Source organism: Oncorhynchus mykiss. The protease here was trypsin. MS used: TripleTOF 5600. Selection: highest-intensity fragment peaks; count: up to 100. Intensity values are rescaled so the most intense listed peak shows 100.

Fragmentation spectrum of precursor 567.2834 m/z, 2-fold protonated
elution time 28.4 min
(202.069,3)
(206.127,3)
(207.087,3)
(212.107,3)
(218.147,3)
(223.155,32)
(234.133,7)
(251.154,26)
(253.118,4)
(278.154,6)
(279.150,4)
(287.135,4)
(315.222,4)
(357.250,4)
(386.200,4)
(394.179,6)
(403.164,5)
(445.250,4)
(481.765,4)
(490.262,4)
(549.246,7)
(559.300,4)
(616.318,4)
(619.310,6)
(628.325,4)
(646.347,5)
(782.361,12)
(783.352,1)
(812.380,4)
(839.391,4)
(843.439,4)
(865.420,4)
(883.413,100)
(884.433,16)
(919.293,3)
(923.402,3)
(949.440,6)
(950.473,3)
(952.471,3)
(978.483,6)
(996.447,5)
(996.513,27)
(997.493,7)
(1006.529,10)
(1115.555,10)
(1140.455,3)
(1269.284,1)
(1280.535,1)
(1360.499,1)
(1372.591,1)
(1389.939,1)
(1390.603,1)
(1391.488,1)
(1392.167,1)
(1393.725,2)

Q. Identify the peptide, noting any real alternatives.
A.
1) HLTYESVER - almost certain, 99%

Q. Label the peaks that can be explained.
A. a2 (223.155); b2 (251.154); y2-NH3 (287.135); y3-NH3 (386.200); y4 (490.262); y5 (619.310); y6 (782.361); b7-H2O (812.380); y7-H2O (865.420); y7 (883.413); y8-H2O (978.483); y8 (996.513)

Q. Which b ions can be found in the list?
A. b2.

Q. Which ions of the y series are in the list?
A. y4, y5, y6, y7 and y8.